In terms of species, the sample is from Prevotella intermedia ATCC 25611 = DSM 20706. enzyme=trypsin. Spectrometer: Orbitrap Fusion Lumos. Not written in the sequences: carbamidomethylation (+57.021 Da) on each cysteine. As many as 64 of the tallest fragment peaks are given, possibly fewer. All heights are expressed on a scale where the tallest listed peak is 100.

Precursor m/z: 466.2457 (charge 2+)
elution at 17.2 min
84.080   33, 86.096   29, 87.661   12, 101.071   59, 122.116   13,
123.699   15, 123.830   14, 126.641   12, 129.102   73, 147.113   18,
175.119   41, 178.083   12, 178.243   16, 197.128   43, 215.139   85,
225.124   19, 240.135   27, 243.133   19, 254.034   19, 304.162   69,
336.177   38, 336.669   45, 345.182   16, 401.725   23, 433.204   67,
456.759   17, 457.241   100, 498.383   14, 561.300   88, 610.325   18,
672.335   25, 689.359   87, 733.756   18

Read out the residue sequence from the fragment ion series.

The neutral mass calculated from the precursor m/z 466.2457 and charge 2+ is 930.477 Da.

y ladder from the C-terminus, baseline water + proton = 19.018:
y1 175.119: +156.101 = R
y2 304.162: +129.043 = E
y3 433.204: +129.042 = E
y4 561.300: +128.096 = K
y5 689.359: +128.059 = Q
Final y -> MH+: 242.13 = a gap that may be E + L/I, or K + N (this step gives no order)

These steps get as far as {242.13}QKEER, leaving the gaps open.

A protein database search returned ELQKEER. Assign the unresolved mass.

242.13 Da is EL, whose residues add up to 242.127.
Calculated mass 930.477 Da; observed 930.477 Da.

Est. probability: 0.99
Peak labels: [(84.080, "K-NH3 immonium"), (86.096, "L/I immonium"), (101.071, "Q immonium"), (175.119, "y1"), (215.139, "a2"), (225.124, "b2-H2O"), (243.133, "b2"), (304.162, "y2"), (336.177, "y5-H2O++"), (336.669, "y5-NH3++"), (345.182, "y5++"), (401.725, "y6++"), (433.204, "y3"), (457.241, "parent-H2O++"), (561.300, "y4"), (610.325, "b5-H2O"), (672.335, "y5-NH3"), (689.359, "y5")]